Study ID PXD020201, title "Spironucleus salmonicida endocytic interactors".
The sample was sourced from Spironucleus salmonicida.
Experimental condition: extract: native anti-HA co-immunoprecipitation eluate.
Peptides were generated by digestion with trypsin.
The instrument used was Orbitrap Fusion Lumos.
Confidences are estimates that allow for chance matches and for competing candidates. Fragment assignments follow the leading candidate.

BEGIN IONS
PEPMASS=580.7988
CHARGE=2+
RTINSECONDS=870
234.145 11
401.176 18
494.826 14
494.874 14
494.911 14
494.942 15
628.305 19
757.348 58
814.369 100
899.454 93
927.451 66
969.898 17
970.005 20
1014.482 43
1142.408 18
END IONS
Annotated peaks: 234.145 [y(2) +SK], 401.176 [b(3) +RED], 628.305 [b(5) +QV], 757.348 [b(6) +E], 814.369 [b(7) +G], 927.451 [b(8) +I], 1014.482 [b(9) +S], 899.454 [a(8)]
Likeliest peptide: REDQVEGISK
Reliability: 0.99
PTMs: none | Chemical formula: C47H81N15O19 | Mass error: -0.2 ppm | Bond coverage: 6 of 9 | Source protein: Uncharacterized protein (SS50377_18540, V6LDC3) | Location: 273-282 | Taxon: Spironucleus salmonicida | Neutral mass: 1159.583 Da | Order not fixed by the main ion series: R1-D3, Q4-V5